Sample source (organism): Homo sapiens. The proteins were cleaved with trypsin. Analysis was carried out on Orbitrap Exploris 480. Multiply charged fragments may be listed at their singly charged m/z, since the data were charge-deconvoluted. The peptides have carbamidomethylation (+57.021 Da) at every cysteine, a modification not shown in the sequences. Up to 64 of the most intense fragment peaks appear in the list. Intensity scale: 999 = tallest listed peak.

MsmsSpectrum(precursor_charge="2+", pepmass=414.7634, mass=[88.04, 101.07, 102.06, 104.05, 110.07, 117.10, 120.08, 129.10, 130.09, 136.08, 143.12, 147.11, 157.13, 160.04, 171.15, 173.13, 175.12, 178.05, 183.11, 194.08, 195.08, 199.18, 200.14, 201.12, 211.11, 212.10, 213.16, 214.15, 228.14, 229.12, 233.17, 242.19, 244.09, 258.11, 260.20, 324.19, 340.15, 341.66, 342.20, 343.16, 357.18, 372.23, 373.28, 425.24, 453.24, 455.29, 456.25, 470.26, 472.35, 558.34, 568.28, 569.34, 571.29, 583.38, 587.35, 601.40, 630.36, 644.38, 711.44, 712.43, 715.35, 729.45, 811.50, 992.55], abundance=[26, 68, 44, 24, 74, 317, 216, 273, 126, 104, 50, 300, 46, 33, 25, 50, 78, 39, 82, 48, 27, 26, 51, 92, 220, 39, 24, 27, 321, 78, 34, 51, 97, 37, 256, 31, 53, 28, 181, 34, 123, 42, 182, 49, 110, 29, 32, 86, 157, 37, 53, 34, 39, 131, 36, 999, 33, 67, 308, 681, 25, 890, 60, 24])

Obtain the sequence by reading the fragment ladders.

From precursor m/z 414.7634 and charge 2+, the neutral mass comes to 827.512 Da.

y series, read from the C-terminus, starting from water plus a proton (19.018):
y1 147.11: +128.09 = K
y2 260.20: +113.09 = L/I
y3 373.28: +113.08 = L/I
y4 472.35: +99.07 = V
y5 601.40: +129.05 = E
y6 729.45: +128.05 = Q
What remains between the final y ion and the whole peptide (MH+)? 99.07 = V

The b ions, taken from the N-terminus, build up from a proton (1.007):
b2 228.14: +227.13 = a gap consistent with A + R, or L/I + N, or Q + V
b3 357.18: +129.04 = E
b4 456.25: +99.07 = V
Last b ion to MH+ minus water: 354.26 = residues not identified by this step

The match is the peptide VQEVLLK. Its calculated mass is 827.512 Da. The ladders do not distinguish L from I.

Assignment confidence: confident, 99%
Annotation: 601.40 = y5; 729.45 = y6; 712.43 = y6-NH3; 228.14 = b2; 711.44 = y6-H2O; 147.11 = y1; 129.10 = y1-H2O; 260.20 = y2; 211.11 = b2-NH3; 373.28 = y3; 342.20 = int. EVL; 472.35 = y4; 583.38 = y5-H2O; 130.09 = y1-NH3; 357.18 = b3; 201.12 = int. EV-CO; 470.26 = int. QEVL; 229.12 = int. EV; 101.07 = imm(Q); 340.15 = b3-NH3; 200.14 = a2; 242.19 = y2-H2O; 102.06 = imm(E); 258.11 = int. QE; 456.25 = b4; 324.19 = int. EVL-H2O; 455.29 = int. EVLL; 213.16 = int. VL